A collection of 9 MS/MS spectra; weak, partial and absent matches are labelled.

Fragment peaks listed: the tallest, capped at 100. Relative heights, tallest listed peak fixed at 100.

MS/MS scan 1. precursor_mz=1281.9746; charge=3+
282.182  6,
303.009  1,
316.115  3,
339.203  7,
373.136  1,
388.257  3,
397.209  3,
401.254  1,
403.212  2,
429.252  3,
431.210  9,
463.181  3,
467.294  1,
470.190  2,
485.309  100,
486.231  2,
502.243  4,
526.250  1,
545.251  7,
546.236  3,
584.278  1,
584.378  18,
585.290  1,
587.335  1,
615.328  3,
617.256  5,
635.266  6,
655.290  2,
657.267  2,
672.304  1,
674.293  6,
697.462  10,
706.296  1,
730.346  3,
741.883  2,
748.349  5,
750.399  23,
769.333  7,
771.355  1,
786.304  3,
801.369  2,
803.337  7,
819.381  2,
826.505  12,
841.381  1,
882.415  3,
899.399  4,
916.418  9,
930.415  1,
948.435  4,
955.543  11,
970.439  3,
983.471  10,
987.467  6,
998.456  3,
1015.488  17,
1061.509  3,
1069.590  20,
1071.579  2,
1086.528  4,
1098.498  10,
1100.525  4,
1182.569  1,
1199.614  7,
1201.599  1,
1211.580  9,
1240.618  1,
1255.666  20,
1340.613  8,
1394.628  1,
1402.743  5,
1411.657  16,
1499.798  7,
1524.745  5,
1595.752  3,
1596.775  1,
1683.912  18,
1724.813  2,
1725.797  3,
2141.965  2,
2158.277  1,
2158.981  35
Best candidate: DLTEDQLPSYESPKDTIARALPFWNEEIVPQIK with an M+1 precursor, tentative; DLTEDQ(+0.98)LPSYESPKDTIARALPFWNEEIVPQIK, speculative
Organism: Homo sapiens; Precursor neutral mass: 3842.902 Da (M+1 peak)
Marked peaks, assuming the first: [(388.257, "y(3)"), (485.309, "y(4)"), (584.378, "y(5)"), (697.462, "y(6)"), (826.505, "y(7)"), (955.543, "y(8)"), (1069.590, "y(9)"), (1255.666, "y(10)"), (1402.743, "y(11)"), (1499.798, "y(12)"), (750.399, "y(12)²⁺"), (1683.912, "y(14)"), (741.883, "y(12)-NH3²⁺"), (282.182, "internal ALP"), (339.203, "internal QLP"), (373.136, "internal EDQ"), (429.252, "internal ALPF"), (431.210, "internal PFW"), (545.251, "internal PFWN"), (674.293, "internal PFWNE"), (803.337, "internal PFWNEE")]

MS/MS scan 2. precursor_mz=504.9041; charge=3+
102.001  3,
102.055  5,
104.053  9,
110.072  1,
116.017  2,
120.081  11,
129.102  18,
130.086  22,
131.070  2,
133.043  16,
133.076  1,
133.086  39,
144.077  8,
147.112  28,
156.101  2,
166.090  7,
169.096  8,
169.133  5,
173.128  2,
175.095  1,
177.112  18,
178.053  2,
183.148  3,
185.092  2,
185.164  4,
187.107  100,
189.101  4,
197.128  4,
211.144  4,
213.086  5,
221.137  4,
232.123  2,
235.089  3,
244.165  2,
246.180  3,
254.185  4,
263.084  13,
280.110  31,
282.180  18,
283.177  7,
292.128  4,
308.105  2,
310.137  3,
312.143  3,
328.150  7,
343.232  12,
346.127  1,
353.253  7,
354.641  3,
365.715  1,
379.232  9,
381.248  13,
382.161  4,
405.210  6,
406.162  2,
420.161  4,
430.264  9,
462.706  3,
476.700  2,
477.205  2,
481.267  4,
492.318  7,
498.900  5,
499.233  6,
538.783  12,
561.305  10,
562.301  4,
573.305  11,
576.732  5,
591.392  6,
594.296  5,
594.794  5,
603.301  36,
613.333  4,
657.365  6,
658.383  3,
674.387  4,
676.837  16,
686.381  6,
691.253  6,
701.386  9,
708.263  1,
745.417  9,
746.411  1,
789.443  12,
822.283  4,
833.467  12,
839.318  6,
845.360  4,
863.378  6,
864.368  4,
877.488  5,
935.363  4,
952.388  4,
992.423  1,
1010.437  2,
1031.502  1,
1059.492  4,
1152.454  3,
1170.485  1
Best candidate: C(+57.02)FEDRMIMSPVK, firm
Matched intensity: 41%; Organism: Homo sapiens; Precursor neutral mass: 1511.690 Da
Marked peaks: [(147.112, "y(1)"), (246.180, "y(2)"), (343.232, "y(3)"), (430.264, "y(4)"), (561.305, "y(5)"), (674.387, "y(6)"), (481.267, "y(8)²⁺"), (538.783, "y(9)²⁺"), (603.301, "y(10)²⁺"), (676.837, "y(11)²⁺"), (308.105, "b(2)"), (354.641, "b(5)²⁺"), (839.318, "b(6)"), (420.161, "b(6)²⁺"), (952.388, "b(7)"), (476.700, "b(7)²⁺"), (129.102, "y(1)-H2O"), (130.086, "y(1)-NH3"), (657.365, "y(6)-NH3"), (594.296, "y(10)-H2O²⁺"), (594.794, "y(10)-NH3²⁺"), (691.253, "b(5)-NH3"), (346.127, "b(5)-NH3²⁺"), (822.283, "b(6)-NH3"), (935.363, "b(7)-NH3"), (1152.454, "b(9)-H2O"), (576.732, "b(9)-H2O²⁺"), (133.043, "a(1)"), (280.110, "a(2)"), (498.900, "precursor-H2O³⁺"), (499.233, "precursor-NH3³⁺"), (102.055, "imm E"), (104.053, "imm M"), (120.081, "imm F")]

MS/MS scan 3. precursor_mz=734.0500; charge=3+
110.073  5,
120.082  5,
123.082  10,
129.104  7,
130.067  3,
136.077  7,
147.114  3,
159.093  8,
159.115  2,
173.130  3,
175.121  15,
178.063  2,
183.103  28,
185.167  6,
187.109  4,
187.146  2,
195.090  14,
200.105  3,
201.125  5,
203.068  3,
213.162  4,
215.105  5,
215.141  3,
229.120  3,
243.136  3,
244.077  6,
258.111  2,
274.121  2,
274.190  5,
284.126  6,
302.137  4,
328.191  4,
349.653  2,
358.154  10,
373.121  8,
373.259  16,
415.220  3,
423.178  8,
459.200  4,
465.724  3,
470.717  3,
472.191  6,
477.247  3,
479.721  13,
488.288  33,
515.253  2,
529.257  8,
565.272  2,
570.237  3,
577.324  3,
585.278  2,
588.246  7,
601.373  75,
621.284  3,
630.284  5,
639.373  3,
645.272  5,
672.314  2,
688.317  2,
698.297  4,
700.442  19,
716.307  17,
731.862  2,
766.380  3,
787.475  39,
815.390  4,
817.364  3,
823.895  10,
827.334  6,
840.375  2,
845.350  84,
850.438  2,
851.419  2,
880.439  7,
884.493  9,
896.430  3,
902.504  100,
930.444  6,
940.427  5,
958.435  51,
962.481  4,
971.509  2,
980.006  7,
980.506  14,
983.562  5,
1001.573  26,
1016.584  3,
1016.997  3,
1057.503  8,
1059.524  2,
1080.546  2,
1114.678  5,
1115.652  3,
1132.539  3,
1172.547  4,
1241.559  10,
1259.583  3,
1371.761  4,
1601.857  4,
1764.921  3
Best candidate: (+42.01)-AKGHYTEGAELVDSVLDVVR, firm
Matched intensity: 52%; Precursor neutral mass: 2199.128 Da
Marked peaks: [(175.121, "y(1)"), (274.190, "y(2)"), (373.259, "y(3)"), (488.288, "y(4)"), (601.373, "y(5)"), (700.442, "y(6)"), (787.475, "y(7)"), (902.504, "y(8)"), (1001.573, "y(9)"), (1371.761, "y(13)"), (1601.857, "y(15)"), (1764.921, "y(16)"), (980.006, "y(18)²⁺"), (884.493, "y(8)-H2O"), (983.562, "y(9)-H2O"), (940.427, "b(9)-NH3"), (470.717, "b(9)-NH3²⁺"), (159.115, "internal SV-CO"), (185.167, "internal LV-CO"), (187.109, "internal SV"), (195.090, "internal GH"), (201.125, "internal LD-CO"), (203.068, "internal DS"), (213.162, "internal LV"), (215.105, "internal VD"), (215.141, "internal EL-CO"), (229.120, "internal LD"), (243.136, "internal EL"), (258.111, "internal EGA"), (284.126, "internal VDS-H2O"), (302.137, "internal VDS"), (328.191, "internal LVD"), (358.154, "internal GHY"), (415.220, "internal LVDS"), (459.200, "internal GHYT"), (110.073, "imm H"), (136.077, "imm Y"), (980.506, "y(18)²⁺ isotope")]

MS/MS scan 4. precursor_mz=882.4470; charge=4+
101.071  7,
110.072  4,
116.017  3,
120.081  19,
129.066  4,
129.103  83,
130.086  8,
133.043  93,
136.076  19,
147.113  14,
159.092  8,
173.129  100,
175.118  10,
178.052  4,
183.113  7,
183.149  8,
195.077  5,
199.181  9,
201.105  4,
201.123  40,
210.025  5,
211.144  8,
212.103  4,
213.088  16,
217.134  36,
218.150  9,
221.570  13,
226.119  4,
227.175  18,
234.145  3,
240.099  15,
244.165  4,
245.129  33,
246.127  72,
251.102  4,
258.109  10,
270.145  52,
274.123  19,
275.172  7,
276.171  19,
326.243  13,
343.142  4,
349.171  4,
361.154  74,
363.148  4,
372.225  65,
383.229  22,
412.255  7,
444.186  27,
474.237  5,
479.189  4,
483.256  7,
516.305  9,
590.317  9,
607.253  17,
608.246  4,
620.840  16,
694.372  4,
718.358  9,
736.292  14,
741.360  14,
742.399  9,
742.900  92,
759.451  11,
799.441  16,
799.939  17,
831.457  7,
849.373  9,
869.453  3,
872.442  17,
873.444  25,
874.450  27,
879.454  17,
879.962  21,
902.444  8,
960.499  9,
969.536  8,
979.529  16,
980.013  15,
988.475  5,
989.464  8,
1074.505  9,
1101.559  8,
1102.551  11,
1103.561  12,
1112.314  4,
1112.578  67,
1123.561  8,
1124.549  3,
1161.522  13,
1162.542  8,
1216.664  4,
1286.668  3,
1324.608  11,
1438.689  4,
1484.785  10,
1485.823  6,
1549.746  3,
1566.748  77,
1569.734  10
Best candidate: RDQDLEPGAPSM(+15.99)GAKSLC(+57.02)IPFKPLC(+57.02)ELQPGAK, good
Matched intensity: 42%; Organism: Homo sapiens; Precursor neutral mass: 3525.759 Da
Marked peaks: [(147.113, "y(1)"), (218.150, "y(2)"), (275.172, "y(3)"), (372.225, "y(4)"), (902.444, "y(8)"), (1112.578, "y(10)"), (620.840, "y(11)²⁺"), (694.372, "y(12)²⁺"), (1484.785, "y(13)"), (742.900, "y(13)²⁺"), (799.441, "y(14)²⁺"), (879.454, "y(15)²⁺"), (1569.734, "b(15)"), (129.103, "y(1)-H2O"), (130.086, "y(1)-NH3"), (201.123, "y(2)-NH3"), (483.256, "y(5)-NH3"), (226.119, "internal PGA"), (343.142, "internal SLC(+57.02)-H2O"), (361.154, "internal SLC(+57.02)"), (474.237, "internal SLC(+57.02)I"), (741.360, "internal PLC(+57.02)ELQ"), (101.071, "imm Q"), (120.081, "imm F"), (133.043, "imm C(cam)"), (799.939, "y(14)²⁺ isotope"), (879.962, "y(15)²⁺ isotope")]

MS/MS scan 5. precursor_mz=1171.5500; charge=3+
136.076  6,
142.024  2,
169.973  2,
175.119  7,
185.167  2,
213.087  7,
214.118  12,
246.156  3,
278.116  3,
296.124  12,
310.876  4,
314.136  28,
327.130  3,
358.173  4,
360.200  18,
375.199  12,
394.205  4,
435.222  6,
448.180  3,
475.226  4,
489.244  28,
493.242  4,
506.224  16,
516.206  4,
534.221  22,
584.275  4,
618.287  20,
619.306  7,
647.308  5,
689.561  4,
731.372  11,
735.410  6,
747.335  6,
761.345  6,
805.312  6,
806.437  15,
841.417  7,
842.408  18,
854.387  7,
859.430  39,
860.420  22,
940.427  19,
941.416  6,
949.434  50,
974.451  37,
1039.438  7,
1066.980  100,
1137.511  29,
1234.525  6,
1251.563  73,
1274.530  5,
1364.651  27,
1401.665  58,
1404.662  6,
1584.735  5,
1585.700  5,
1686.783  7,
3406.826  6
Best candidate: ATSIFFESMPYKVNPDTGYINYDQLEENAR, good
Matched intensity: 61%; Organism: Homo sapiens; Precursor neutral mass: 3511.628 Da
Marked peaks: [(175.119, "y(1)"), (246.156, "y(2)"), (360.200, "y(3)"), (489.244, "y(4)"), (618.287, "y(5)"), (731.372, "y(6)"), (859.430, "y(7)"), (974.451, "y(8)"), (1137.511, "y(9)"), (1251.563, "y(10)"), (1364.651, "y(11)"), (1584.735, "y(13)"), (949.434, "y(16)²⁺"), (841.417, "y(7)-H2O"), (842.408, "y(7)-NH3"), (1234.525, "y(10)-NH3"), (940.427, "y(16)-H2O²⁺"), (213.087, "internal PD"), (214.118, "internal VN"), (278.116, "internal NY"), (296.124, "internal PDT-H2O"), (314.136, "internal PDT"), (327.130, "internal NPD"), (435.222, "internal TGYI"), (506.224, "internal INYD"), (534.221, "internal PDTGY"), (647.308, "internal PDTGYI"), (136.076, "imm Y")]

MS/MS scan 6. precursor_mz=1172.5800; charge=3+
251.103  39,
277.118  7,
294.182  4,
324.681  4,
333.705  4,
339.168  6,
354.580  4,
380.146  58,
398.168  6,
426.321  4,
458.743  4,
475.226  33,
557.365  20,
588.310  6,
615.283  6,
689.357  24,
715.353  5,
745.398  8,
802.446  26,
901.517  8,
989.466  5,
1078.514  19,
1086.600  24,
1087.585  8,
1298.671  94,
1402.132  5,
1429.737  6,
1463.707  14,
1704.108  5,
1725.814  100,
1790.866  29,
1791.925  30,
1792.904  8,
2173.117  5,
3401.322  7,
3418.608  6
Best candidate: FEQEMATVASSSSLEKSYELPDGQVITIGNER, good
Matched intensity: 71%; Organism: Homo sapiens; Precursor neutral mass: 3514.718 Da
Marked peaks: [(475.226, "y(4)"), (588.310, "y(5)"), (689.357, "y(6)"), (802.446, "y(7)"), (901.517, "y(8)"), (1086.600, "y(10)"), (1298.671, "y(12)"), (1790.866, "y(16)"), (277.118, "b(2)"), (1725.814, "b(16)"), (251.103, "internal SY"), (380.146, "internal SYE"), (398.168, "internal PDGQ")]

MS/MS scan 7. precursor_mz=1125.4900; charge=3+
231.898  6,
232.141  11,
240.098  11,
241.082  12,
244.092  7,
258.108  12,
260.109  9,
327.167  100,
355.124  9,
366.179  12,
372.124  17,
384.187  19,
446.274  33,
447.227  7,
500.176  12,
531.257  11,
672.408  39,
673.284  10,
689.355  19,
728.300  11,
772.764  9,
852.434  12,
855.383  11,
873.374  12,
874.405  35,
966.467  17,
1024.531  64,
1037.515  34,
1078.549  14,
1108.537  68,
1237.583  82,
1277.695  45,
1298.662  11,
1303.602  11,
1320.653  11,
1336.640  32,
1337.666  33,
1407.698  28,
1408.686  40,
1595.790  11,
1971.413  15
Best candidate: (+43.01)-NESLERQMREMEENFAVEAANYQDTIGR with an M+1 precursor, speculative; (+43.01)-N(+0.98)ESLERQMREMEENFAVEAANYQDTIGR, speculative; (+43.01)-NESLERQMREMEEN(+0.98)FAVEAANYQDTIGR, speculative; (+43.01)-NESLERQ(+0.98)MREMEENFAVEAANYQDTIGR, speculative
Organism: Homo sapiens; Precursor neutral mass: 3373.448 Da (M+1 peak)
Marked peaks, assuming the first: [(232.141, "y(2)"), (446.274, "y(4)"), (689.355, "y(6)"), (852.434, "y(7)"), (966.467, "y(8)"), (1037.515, "y(9)"), (1108.537, "y(10)"), (1237.583, "y(11)"), (1336.640, "y(12)"), (1407.698, "y(13)"), (447.227, "internal FAVE")]

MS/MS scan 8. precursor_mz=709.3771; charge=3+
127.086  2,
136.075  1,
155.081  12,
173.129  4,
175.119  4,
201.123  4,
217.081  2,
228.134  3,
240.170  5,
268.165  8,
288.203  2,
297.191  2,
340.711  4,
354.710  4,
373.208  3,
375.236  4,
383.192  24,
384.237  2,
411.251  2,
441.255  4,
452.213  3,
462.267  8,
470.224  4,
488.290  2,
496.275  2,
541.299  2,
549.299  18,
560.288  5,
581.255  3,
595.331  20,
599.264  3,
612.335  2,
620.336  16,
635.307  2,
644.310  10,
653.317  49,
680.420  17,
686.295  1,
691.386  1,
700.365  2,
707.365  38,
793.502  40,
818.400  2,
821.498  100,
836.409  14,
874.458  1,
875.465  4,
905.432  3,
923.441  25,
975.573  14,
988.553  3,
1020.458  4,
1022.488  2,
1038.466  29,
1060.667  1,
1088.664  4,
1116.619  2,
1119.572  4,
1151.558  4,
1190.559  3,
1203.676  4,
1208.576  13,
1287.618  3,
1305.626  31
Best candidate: RVQGPGILPGLDSESASSSIR, firm
Matched intensity: 89%; Organism: Homo sapiens; Precursor neutral mass: 2125.109 Da
Marked peaks: [(175.119, "y(1)"), (288.203, "y(2)"), (375.236, "y(3)"), (462.267, "y(4)"), (549.299, "y(5)"), (620.336, "y(6)"), (707.365, "y(7)"), (836.409, "y(8)"), (923.441, "y(9)"), (1038.466, "y(10)"), (1151.558, "y(11)"), (1208.576, "y(12)"), (1305.626, "y(13)"), (653.317, "y(13)²⁺"), (384.237, "b(3)"), (441.255, "b(4)"), (595.331, "b(6)"), (354.710, "b(7)²⁺"), (821.498, "b(8)"), (411.251, "b(8)²⁺"), (975.573, "b(10)"), (488.290, "b(10)²⁺"), (1088.664, "b(11)"), (1203.676, "b(12)"), (818.400, "y(8)-H2O"), (905.432, "y(9)-H2O"), (1020.458, "y(10)-H2O"), (1190.559, "y(12)-H2O"), (1287.618, "y(13)-H2O"), (644.310, "y(13)-H2O²⁺"), (691.386, "b(7)-NH3"), (793.502, "a(8)"), (1060.667, "a(11)"), (127.086, "internal GP-CO"), (155.081, "internal GP"), (173.129, "internal SI-CO"), (201.123, "internal SI"), (217.081, "internal SE"), (228.134, "internal VQ"), (268.165, "internal PGI"), (383.192, "internal PGLD"), (470.224, "internal PGLDS"), (599.264, "internal PGLDSE")]

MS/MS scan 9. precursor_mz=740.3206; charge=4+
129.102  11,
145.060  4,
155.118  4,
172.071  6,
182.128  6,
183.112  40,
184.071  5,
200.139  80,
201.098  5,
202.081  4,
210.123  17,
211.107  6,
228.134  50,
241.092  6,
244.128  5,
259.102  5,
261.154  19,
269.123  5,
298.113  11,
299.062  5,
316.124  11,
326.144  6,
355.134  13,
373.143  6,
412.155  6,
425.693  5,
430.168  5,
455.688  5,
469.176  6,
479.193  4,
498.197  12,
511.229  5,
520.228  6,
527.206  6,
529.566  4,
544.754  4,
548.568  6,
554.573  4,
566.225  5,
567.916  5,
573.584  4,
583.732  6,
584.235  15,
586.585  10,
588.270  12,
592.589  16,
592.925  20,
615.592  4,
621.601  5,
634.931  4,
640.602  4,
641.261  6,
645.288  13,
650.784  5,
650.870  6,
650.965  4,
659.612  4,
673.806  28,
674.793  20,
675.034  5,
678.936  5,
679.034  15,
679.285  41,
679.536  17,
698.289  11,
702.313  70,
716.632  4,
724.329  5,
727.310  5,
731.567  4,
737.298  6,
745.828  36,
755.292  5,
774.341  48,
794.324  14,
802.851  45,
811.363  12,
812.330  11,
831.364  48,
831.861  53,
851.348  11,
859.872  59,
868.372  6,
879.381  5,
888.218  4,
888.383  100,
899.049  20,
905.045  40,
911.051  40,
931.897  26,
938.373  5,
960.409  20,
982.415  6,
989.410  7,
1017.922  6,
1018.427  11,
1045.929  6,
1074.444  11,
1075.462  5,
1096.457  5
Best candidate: QVPGGGGGGGSGGGGGSGGGGSGGGRGAGGEENKENE, good
Matched intensity: 60%; Organism: Homo sapiens; Precursor neutral mass: 2957.253 Da
Marked peaks: [(645.288, "y(12)²⁺"), (673.806, "y(13)²⁺"), (702.313, "y(14)²⁺"), (774.341, "y(16)²⁺"), (802.851, "y(17)²⁺"), (831.364, "y(18)²⁺"), (554.573, "y(18)³⁺"), (859.872, "y(19)²⁺"), (573.584, "y(19)³⁺"), (888.383, "y(20)²⁺"), (592.589, "y(20)³⁺"), (931.897, "y(21)²⁺"), (621.601, "y(21)³⁺"), (960.409, "y(22)²⁺"), (640.602, "y(22)³⁺"), (659.612, "y(23)³⁺"), (1045.929, "y(25)²⁺"), (1074.444, "y(26)²⁺"), (716.632, "y(26)³⁺"), (911.051, "y(35)³⁺"), (228.134, "b(2)"), (724.329, "b(10)"), (811.363, "b(11)"), (982.415, "b(14)"), (1096.457, "b(16)"), (794.324, "y(17)-NH3²⁺"), (879.381, "y(20)-H2O²⁺"), (210.123, "b(2)-H2O"), (211.107, "b(2)-NH3"), (851.348, "b(12)-NH3"), (200.139, "a(2)"), (145.060, "internal GS"), (172.071, "internal GGG"), (184.071, "internal GGS-H2O"), (202.081, "internal GGS"), (259.102, "internal GGGS"), (269.123, "internal PGGG"), (326.144, "internal PGGGG"), (592.925, "y(20)³⁺ isotope"), (831.861, "y(18)²⁺ isotope")]

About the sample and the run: This one is from Homo sapiens. Which fragmentation method? HCD.